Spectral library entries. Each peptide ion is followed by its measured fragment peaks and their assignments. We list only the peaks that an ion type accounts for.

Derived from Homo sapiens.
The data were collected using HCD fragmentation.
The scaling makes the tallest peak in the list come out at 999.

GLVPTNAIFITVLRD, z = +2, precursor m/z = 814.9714
120.082 39 Imm-F
143.118 455 a2
171.113 950 b2
270.182 121 b3
273.120 50 y2-NH3
287.136 113 TNA internal
290.147 146 y2
295.140 222 PTN-H2O internal
299.173 113 NAI internal
313.150 516 PTN internal
384.188 999 PTNA internal
403.230 148 y3
497.273 339 PTNAI internal
502.300 157 y4
603.347 625 y5
644.344 117 PTNAIF internal
680.386 135 y12 2+
716.430 442 y6
863.499 981 y7
976.585 369 y8
1047.624 151 y9
1161.678 177 y10
1262.714 95 y11
1359.763 320 y12
Chance of being right: 99%

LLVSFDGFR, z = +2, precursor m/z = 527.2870
120.081 125 Imm-F
158.092 41 y1-NH3
159.112 27 VS-CO internal
175.119 96 y1
185.165 46 LV-CO internal
187.108 51 VS internal
199.180 653 a2
207.113 24 SF-CO internal
213.160 21 LV internal
227.175 417 b2
235.108 15 SF internal
305.160 24 y2-NH3
320.123 13 FDG internal
322.187 11 y2
326.243 15 b3
362.182 33 y3-NH3
379.209 506 y3
477.209 31 y4-NH3
494.236 76 y4
624.280 16 y5-NH3
641.304 193 y5
710.327 24 y6-H2O
711.313 20 y6-NH3
728.336 753 y6
809.394 45 y7-H2O
810.384 33 y7-NH3
827.404 999 y7
940.488 109 y8
Chance of being right: 90%

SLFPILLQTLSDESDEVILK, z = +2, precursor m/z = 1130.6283
120.082 443 Imm-F
129.103 104 y1-H2O
147.114 186 y1
173.130 232 a2
183.151 600 PI-CO internal
201.125 372 b2
211.146 688 PI internal
227.177 92 IL internal
245.131 102 FP internal
260.199 368 y2
324.231 913 PIL internal
348.194 280 b3
358.215 216 LFP internal
373.284 436 y3
427.237 129 b4-H2O
437.316 349 PILL internal
445.248 335 b4
471.302 167 LFPI internal
472.356 168 y4
530.339 121 a5
540.322 168 b5-H2O
558.334 263 b5
565.376 311 PILLQ internal
601.398 205 y5
643.423 119 a6
653.407 290 b6-H2O
666.425 89 PILLQT internal
671.418 453 b6
716.424 97 y6
766.493 137 b7-H2O
784.504 211 b7
803.457 200 y7
932.500 248 y8
948.031 118 y17-H2O 2+
948.532 189 y17-H2O 2+ iso1
957.036 362 y17 2+
957.536 531 y17 2+ iso1
995.593 93 b9-H2O
1030.570 116 y18 2+
1031.071 208 y18 2+ iso1
1047.529 308 y9
1134.562 999 y10
1247.649 503 y11
1348.695 787 y12
1458.749 135 y13-H2O
1459.735 423 y13-NH3
1476.755 491 y13
1589.840 555 y14
1702.931 254 y15
1913.073 93 y17
1914.063 125 y17 iso1
Chance of being right: 99%